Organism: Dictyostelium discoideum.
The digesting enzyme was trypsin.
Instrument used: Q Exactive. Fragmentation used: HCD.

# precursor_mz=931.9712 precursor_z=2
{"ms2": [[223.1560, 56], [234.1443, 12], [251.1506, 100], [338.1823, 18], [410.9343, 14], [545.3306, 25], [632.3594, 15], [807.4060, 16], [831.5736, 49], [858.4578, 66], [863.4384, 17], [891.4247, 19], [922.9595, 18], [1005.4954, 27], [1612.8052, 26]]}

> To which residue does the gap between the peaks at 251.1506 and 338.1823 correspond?
Peak-to-peak difference 87.0317; matches serine (S), residue mass 87.0320.

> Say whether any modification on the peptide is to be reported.
None to report.

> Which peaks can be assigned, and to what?
y2 +SK at 234.1443; y5 +PTL at 545.3306; y6 +S at 632.3594; y8 +PE at 858.4578; y16^2+ at 863.4384; b2 +HL at 251.1506; b3 +S at 338.1823; b8 at 891.4247; a2 at 223.1560; parent-H2O^2+ at 922.9595

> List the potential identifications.
HLSITDSHNPESPTLSK - confident

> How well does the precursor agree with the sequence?
The calculated m/z equals 931.9658; accordingly, the error equals +5.8 ppm.

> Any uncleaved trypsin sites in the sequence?
No, none.